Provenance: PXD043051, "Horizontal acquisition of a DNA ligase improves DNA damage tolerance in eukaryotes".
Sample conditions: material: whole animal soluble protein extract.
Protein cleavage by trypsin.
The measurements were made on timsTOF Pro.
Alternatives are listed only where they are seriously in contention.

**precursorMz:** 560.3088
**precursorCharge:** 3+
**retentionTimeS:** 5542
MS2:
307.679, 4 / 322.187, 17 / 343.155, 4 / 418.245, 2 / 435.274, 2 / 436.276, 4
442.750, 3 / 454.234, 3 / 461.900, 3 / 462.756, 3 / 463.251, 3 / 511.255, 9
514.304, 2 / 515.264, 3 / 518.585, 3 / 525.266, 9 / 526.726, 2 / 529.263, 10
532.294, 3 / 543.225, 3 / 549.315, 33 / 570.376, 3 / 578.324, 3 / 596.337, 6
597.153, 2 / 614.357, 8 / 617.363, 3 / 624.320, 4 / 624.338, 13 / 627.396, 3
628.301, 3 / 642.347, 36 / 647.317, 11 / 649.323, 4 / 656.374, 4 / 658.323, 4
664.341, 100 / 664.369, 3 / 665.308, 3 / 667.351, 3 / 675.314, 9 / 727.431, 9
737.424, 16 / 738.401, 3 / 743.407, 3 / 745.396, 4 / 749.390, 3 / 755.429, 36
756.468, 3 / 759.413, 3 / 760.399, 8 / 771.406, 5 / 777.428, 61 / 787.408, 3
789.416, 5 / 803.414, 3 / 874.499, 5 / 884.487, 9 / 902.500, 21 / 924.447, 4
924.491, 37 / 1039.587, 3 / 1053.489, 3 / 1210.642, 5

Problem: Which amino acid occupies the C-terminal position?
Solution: It is arginine (R).

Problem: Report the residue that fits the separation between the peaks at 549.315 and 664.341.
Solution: Observed 115.026, residue mass 115.027, matched to aspartate (D).

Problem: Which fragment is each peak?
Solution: y2 = 322.19, y3 = 435.27, y4 = 549.32, y5 = 664.34, y6 = 777.43, y7 = 924.49, y7^2 = 462.76, b5 = 529.26, b6 = 642.35, b7 = 755.43, b8 = 902.50, y3-17 = 418.25, y4-17 = 532.29, y5-17 = 647.32, y6-18 = 759.41, y6-17 = 760.40, y7-17^2 = 454.23, b5-18 = 511.26, b6-18 = 624.34, b7-18 = 737.42, b7-17 = 738.40, b8-18 = 884.49, b8-18^2 = 442.75, a7 = 727.43, a8 = 874.50

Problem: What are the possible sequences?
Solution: EGKDVLLFIDNIFR - 0.99